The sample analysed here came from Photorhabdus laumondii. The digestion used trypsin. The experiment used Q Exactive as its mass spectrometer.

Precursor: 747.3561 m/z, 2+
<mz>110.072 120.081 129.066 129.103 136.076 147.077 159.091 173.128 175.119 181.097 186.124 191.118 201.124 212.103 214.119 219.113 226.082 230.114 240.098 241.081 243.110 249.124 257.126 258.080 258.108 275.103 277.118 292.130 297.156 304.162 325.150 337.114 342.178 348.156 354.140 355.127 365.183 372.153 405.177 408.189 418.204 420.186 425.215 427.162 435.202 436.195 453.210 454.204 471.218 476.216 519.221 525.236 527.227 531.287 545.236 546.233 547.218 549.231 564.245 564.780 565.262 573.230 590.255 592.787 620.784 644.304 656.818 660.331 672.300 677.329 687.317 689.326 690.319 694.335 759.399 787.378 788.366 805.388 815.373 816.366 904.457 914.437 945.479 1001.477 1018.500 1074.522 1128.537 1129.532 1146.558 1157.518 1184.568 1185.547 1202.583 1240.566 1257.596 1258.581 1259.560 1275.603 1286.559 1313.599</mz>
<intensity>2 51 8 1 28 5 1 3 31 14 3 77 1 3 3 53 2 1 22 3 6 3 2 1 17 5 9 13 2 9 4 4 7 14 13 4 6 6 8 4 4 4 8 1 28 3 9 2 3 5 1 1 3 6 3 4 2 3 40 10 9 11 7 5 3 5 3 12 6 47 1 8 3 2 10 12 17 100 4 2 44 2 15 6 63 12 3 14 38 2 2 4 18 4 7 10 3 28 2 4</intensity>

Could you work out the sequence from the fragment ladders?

A precursor at m/z 747.3561 with charge 2+ means a neutral mass of 1492.698 Da.

y ions, from the C-terminus, starting at water plus a proton (19.018):
y1 175.119: +156.101 = R
y2 304.162: +129.043 = E
y3 435.202: +131.040 = M
y4 564.245: +129.043 = E
y5 677.329: +113.084 = L/I
y6 805.388: +128.059 = Q
y7 904.457: +99.069 = V
y8 1018.500: +114.043 = N
y9 1146.558: +128.058 = Q
y10 1275.603: +129.045 = E
From the last y ion to the whole peptide (MH+): 218.10 = a gap that fits A + F (order open)

Start at 1.007 (a proton) and follow the b series from the N-terminus:
b2 219.113: +218.106 = a gap that fits A + F (order open)
b3 348.156: +129.043 = E
b4 476.216: +128.060 = Q
b5 590.255: +114.039 = N
b6 689.326: +99.071 = V

What the steps support is {218.106}EQNVQLEMER; they leave the rest open. L = Leu or Ile.

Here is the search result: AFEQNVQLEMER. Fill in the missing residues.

AF accounts for the 218.106 gap (calc. 218.106).
Total: 1492.698 Da calculated, 1492.698 Da from the precursor.

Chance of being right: 99%
Marked peaks: 175.119 y1, 304.162 y2, 435.202 y3, 564.245 y4, 677.329 y5, 805.388 y6, 904.457 y7, 1018.500 y8, 1146.558 y9, 1275.603 y10, 219.113 b2, 348.156 b3, 476.216 b4, 590.255 b5, 689.326 b6, 546.233 y4-H2O, 547.218 y4-NH3, 787.378 y6-H2O, 788.366 y6-NH3, 1001.477 y8-NH3, 1128.537 y9-H2O, 1129.532 y9-NH3, 564.780 y9-H2O^2, 1257.596 y10-H2O, 1258.581 y10-NH3, 573.230 b5-NH3, 672.300 b6-NH3, 191.118 a2, 186.124 internal NV-CO, 214.119 internal NV, 230.114 internal EQ-CO, 240.098 internal EQ-H2O, 243.110 internal QN, 249.124 internal FE-CO, 258.108 internal EQ, 277.118 internal FE, 342.178 internal QNV, 354.140 internal EQN-H2O, 372.153 internal EQN, 405.177 internal FEQ, 471.218 internal EQNV, 519.221 internal FEQN, 120.081 immonium F, 690.319 b6 iso1
Likely co-fragmented peptide: YQQEWVEIQDR (2+, m/z 747.35): 292.130 b2, 418.204 y3, 420.186 b3, 531.287 y4, 549.231 b4, 660.331 y5, 759.399 y6, 945.479 y7, 1074.522 y8, 1202.583 y9